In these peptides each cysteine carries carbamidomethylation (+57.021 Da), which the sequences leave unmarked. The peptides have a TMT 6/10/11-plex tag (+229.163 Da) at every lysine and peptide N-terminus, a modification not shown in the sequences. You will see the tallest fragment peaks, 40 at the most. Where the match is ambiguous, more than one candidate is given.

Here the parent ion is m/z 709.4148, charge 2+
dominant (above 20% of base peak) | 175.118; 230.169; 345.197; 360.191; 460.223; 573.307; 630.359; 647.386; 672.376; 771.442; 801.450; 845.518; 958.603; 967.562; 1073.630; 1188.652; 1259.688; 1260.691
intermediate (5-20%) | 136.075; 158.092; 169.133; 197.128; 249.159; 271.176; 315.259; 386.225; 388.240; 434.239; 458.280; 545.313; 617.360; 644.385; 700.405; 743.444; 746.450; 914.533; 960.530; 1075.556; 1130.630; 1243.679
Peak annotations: 136.08: imm Y; 158.09: y1-NH3; 169.13: int. VP-CO; 175.12: y1; 197.13: int. VP; 230.17: whole tag; 271.18: y2-NH3; 345.20: b1; 360.19: int. PVY; 434.24: y3-NH3; 460.22: b2; 545.31: a3; 573.31: b3; 630.36: y5-NH3; 644.39: a4; 647.39: y5; 672.38: b4; 700.41: precursor-H2O²⁺; 743.44: a5; 746.45: y6; 771.44: b5; 845.52: y7; 958.60: y8; 967.56: b7; 1073.63: y9; 1130.63: b8
Proposed sequence: DDIVVPVYLR
Posterior probability: 0.99
Modified residues: only the fixed ones
Formula: C63[13C]4H109N14[15N]O18
Precursor mass error: -2.1 ppm
Share of listed intensity explained: 74%
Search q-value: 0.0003
Protein match: Ubiquitin carboxyl-terminal hydrolase 11 (Usp11, Q99K46)
Location: 534-543
Protein's organism: Mus musculus
Precursor neutral mass: 1416.815 Da

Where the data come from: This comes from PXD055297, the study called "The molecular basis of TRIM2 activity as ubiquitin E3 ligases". The study's record names Homo sapiens and Mus musculus. Protease used: trypsin. The experiment used HCD for fragmentation.